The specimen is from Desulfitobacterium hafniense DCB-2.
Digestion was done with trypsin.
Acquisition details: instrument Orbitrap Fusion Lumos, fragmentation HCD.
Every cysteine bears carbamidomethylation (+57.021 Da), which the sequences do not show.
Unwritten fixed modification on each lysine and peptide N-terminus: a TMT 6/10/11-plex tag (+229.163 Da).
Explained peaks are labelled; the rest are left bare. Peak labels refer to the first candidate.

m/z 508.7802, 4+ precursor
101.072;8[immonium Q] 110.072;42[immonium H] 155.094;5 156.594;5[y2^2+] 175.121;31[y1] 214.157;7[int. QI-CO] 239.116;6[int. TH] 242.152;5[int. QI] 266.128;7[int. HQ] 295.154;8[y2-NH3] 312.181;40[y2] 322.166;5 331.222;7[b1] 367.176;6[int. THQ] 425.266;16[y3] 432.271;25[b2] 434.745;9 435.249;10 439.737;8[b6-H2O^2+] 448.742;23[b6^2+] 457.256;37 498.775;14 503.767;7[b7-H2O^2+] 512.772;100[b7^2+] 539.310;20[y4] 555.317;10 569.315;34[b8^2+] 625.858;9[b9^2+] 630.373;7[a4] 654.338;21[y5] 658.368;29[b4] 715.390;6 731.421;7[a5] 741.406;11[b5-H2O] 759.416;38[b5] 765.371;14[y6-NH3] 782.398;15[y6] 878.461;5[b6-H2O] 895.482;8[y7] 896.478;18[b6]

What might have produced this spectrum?
TTPETHQIIQDNIHR
Assignment confidence: firm, 99%
Could also be: none in contention

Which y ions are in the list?
y1, y2, y3, y4, y5, y6 and y7.

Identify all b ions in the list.
b1, b2, b4, b5, b6, b7, b8 and b9.